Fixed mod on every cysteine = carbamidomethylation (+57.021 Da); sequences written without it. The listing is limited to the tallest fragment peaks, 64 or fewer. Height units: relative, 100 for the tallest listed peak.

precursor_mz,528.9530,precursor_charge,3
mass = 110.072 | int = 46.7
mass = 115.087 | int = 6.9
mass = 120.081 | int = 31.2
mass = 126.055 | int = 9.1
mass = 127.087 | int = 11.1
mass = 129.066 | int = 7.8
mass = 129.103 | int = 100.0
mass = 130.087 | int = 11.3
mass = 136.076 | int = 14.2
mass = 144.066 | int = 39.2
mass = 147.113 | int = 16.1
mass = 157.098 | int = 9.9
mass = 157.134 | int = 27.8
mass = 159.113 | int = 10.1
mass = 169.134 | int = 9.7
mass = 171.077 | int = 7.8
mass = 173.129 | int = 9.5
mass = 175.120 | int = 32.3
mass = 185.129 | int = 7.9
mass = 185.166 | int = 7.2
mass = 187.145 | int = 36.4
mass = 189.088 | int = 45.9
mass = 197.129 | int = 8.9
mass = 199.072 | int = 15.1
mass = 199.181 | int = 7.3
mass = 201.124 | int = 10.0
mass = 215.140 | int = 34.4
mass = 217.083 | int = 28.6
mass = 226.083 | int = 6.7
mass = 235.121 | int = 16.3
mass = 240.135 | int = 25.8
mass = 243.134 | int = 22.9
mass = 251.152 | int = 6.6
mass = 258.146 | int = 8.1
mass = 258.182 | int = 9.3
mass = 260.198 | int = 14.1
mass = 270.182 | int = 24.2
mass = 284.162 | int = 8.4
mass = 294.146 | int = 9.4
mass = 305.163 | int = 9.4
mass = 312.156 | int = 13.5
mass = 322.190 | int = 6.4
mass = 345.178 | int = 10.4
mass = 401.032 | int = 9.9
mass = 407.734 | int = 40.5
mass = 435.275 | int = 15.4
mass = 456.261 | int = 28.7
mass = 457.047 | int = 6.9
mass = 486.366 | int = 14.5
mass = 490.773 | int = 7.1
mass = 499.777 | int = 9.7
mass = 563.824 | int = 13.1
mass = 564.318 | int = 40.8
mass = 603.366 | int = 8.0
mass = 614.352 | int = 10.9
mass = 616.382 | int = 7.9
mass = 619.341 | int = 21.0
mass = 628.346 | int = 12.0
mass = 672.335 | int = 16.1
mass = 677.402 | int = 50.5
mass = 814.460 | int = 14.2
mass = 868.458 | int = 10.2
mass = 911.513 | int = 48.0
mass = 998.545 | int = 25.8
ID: DTIEKSPHLEIFR
Chance of being right: 99%
Modified residues: none; Elemental formula: C71H113N19O22; Precursor mass error: +4.0 ppm; Intensity explained: 60%; Source protein: Chaperone protein HtpG (HtpG, Q1PZN3); Order taken from the database: D1-T2
Peak assignments: 110.072 is immonium H, 120.081 is immonium F, 175.120 is y1+, 187.145 is internal-TI-CO, 189.088 is a2+, 197.129 is internal-TI-H2O, 199.072 is b2-H2O+, 215.140 is internal-TI, 217.083 is b2+, 235.121 is internal-PH, 240.135 is internal-EK-H2O, 243.134 is internal-IE, 251.152 is internal-HL, 258.146 is internal-EK, 305.163 is y2-NH3+, 312.156 is b3-H2O+, 322.190 is y2+, 345.178 is internal-EKS, 407.734 is y6++, 435.275 is y3+, 456.261 is y7++, 490.773 is y8-H2O++, 499.777 is y8++, 563.824 is y9++, 564.318 is y4+, 619.341 is y10-H2O++, 628.346 is y10++, 677.402 is y5+, 814.460 is y6+, 911.513 is y7+, 998.545 is y8+

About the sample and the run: The study's record names Candidatus Kuenenia stuttgartensis and Candidatus Brocadia sapporoensis. Sample conditions: material: enrichment culture biomass. Digestion: trypsin. Recorded with HCD fragmentation (instrument: Q Exactive).